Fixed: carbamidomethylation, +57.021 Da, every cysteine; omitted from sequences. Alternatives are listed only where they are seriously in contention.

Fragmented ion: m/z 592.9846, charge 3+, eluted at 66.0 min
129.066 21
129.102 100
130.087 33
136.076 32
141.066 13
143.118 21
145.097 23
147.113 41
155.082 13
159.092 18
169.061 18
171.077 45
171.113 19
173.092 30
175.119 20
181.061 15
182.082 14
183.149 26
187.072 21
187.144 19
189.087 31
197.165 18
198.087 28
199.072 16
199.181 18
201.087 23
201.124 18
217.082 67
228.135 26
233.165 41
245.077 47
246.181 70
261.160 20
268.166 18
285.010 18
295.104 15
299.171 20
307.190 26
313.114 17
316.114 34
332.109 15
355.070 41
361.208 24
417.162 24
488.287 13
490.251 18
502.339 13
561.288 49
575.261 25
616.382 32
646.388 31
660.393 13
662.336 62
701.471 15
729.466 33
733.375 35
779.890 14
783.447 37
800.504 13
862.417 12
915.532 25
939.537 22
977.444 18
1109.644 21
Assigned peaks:
ion	m/z
y1-H2O	129.102
y2	246.181
y6	662.336
y5	561.288
y1	147.113
y7	733.375
internal ADE	316.114
y1-NH3	130.087
b7	729.466
b6	616.382
internal IGG	228.135
b9	915.532
y3	361.208
internal DEAT	417.162
internal GGLA	299.171
y9	977.444
y4	490.251
a7	701.471
b8	800.504
b4	502.339
y8	862.417
Peptide candidates:
#1 KIFIGGLADEATAEDVK: confident
Formula: C79H129N19O27 | Theoretical neutral mass: 1775.9305 Da | Precursor mass error: +0.8 ppm | Explained intensity: 40% | Bonds covered: 12 of 16 | Precursor neutral mass: 1775.932 Da | Order taken from the database: K1-I4

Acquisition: Enzymatic digestion was performed using trypsin. Tandem mass spectra were obtained on Q Exactive.